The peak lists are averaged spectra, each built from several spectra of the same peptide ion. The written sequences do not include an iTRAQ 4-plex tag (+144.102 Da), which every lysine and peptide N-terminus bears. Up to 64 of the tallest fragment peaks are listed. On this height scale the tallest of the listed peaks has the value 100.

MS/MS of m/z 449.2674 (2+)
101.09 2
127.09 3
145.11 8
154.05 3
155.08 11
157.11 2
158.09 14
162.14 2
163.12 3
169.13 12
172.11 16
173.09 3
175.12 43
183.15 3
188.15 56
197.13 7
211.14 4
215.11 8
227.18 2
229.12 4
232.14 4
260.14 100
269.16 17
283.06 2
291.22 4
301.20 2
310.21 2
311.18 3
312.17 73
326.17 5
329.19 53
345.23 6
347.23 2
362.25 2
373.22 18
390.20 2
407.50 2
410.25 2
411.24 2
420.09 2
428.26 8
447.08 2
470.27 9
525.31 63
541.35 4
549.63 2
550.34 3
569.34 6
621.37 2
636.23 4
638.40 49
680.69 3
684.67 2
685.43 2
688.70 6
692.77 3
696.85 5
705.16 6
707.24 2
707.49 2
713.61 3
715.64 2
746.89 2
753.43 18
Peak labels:
mz,ion
175.12,y1 +R
232.14,y2 +G
329.19,y3 +P
428.26,y4 +V
525.31,y5 +P
638.40,y6 +L
260.14,b1 +D
373.22,b2 +L
470.27,b3 +P
569.34,b4 +V
157.11,y1-H2O
158.09,y1-NH3
215.11,y2-NH3
311.18,y3-H2O
312.17,y3-NH3
410.25,y4-H2O
411.24,y4-NH3
621.37,y6-NH3
345.23,a2
541.35,a4
127.09,int. PG-CO
155.08,int. PG
169.13,int. PV-CO
183.15,int. LP-CO
197.13,int. PV
211.14,int. LP
310.21,int. LPV
145.11,intact tag
Peptide matches:
1) DLPVPGR	secure
Theoretical neutral mass: 896.5202 Da; Backbone bonds with an ion: 6 of 6; Protein's organism: Arabidopsis thaliana; Stretches of unproven order: none

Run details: organism=Arabidopsis thaliana. Ions fragmented via HCD.